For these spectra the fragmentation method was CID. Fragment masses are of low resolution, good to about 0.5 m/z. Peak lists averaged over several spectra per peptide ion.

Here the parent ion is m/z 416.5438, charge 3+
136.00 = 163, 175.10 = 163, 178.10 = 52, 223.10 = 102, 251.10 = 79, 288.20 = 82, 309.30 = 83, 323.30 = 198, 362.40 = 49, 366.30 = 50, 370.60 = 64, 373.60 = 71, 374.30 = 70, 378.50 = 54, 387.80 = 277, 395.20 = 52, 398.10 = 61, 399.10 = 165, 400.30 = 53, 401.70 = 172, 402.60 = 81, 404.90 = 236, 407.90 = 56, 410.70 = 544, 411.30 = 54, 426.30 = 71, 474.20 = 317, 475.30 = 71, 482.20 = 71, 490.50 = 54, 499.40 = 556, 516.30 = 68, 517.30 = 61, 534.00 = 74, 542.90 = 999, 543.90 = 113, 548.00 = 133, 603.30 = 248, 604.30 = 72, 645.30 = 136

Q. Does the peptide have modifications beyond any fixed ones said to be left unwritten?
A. No, there is none to report.

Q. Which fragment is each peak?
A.
175.10: y1
288.20: y2
474.20: y3
603.30: y4
370.60: y5++
499.40: y7++
542.90: y8++
251.10: b2
645.30: b5
323.30: b5++
387.80: b6++
223.10: a2
410.70: precursor-H2O+++
136.00: immonium Y
475.30: y3 isotope
604.30: y4 isotope

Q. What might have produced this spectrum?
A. YSKEHEWLR
Chance of being right: 99%

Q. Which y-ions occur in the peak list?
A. y1, y2, y3, y4, y5, y7 and y8.

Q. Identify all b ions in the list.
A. b2, b5 and b6.

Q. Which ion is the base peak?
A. That peak, m/z 542.90, is y8++: the last 8 residues (SKEHEWLR), charge 2+.